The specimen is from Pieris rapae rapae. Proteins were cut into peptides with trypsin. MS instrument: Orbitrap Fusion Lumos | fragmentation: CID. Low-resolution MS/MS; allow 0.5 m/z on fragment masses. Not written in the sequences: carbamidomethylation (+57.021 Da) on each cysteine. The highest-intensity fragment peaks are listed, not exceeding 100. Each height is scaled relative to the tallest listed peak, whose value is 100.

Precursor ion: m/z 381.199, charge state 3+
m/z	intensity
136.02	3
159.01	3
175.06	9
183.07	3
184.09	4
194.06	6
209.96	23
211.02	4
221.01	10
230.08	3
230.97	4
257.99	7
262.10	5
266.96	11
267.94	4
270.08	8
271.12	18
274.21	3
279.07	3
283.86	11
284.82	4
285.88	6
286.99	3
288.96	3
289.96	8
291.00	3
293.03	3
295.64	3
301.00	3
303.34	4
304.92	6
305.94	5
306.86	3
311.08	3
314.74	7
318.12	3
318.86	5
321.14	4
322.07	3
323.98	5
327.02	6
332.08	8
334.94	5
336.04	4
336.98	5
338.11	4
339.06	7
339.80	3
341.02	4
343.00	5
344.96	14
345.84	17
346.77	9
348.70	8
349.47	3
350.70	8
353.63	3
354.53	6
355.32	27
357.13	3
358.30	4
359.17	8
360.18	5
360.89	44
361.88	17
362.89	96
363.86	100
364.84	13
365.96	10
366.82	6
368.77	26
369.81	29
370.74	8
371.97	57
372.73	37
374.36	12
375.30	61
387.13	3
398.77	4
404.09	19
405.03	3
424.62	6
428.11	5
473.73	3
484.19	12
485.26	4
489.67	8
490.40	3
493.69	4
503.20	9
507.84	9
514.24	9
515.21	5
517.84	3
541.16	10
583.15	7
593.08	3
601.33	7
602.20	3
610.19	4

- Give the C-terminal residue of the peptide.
  Arginine, i.e. R.

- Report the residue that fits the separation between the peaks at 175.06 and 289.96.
  The gap amounts to 114.90; the matching residue is aspartate (D) at residue mass 115.03.

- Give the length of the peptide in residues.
  9 residues.

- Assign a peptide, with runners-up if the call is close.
  RIPFSHNDR (prob. 99%)

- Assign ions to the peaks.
  175.06 [y(1)] | 270.08 [b(2)] | 271.12 [y(4)^2+] | 289.96 [y(2)] | 360.89 [b(6)-H2O^2+] | 369.81 [b(6)^2+] | 375.30 [p-H2O^3+] | 404.09 [y(3)] | 405.03 [y(3) isotope] | 484.19 [b(8)^2+ or y(8)-H2O^2+] | 514.24 [b(4)] | 541.16 [y(4)] | 601.33 [b(5)] | 602.20 [b(5) isotope]

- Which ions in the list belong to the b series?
  b2, b4, b5 and b6.

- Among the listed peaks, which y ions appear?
  y1, y2, y3 and y4.

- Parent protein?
  arginine kinase (PIBRA_LOCUS1480, A0A9P0SV42, Pieris brassicae), residues 356 to 364; it is shared, with other genes numbering 2.